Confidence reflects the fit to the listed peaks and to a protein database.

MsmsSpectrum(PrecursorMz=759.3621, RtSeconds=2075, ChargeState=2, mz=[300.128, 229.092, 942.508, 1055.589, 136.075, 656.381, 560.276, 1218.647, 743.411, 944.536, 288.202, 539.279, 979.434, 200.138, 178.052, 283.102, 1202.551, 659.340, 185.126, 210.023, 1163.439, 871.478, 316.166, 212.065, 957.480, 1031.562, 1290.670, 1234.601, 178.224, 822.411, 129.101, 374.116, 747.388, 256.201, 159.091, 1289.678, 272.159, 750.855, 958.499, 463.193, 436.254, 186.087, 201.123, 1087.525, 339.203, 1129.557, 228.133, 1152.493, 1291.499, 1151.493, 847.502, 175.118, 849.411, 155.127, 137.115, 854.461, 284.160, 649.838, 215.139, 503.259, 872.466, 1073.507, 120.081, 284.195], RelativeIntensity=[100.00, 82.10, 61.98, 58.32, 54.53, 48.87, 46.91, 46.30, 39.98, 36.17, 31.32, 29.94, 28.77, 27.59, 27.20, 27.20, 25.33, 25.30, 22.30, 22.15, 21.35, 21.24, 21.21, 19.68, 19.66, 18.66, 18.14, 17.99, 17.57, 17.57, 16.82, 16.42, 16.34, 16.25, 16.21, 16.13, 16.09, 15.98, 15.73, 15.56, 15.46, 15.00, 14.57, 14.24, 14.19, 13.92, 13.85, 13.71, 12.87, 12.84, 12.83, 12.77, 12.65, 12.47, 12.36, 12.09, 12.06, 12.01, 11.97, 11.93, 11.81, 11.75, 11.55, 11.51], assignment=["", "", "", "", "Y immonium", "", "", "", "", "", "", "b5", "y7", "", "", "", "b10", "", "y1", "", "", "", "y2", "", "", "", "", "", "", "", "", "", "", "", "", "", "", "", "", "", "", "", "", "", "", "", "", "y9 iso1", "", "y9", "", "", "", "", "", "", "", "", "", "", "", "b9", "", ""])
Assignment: SR(+10)LGDLYEEEMR(+10)
Match probability: 45%
Observed mass: 1516.710 Da

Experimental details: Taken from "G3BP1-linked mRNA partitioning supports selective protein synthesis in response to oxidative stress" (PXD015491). Species: Homo sapiens. Experimental condition: strain: PC-3; material: cells; extract: streptavidin pull-down of APEX-biotinylated proteins; silac mix: light empty-vector APEX control and heavy APEX-G3BP1. Proteins were subjected to digestion with trypsin. Peptides were fragmented with HCD and the spectra were recorded on Orbitrap Fusion Lumos.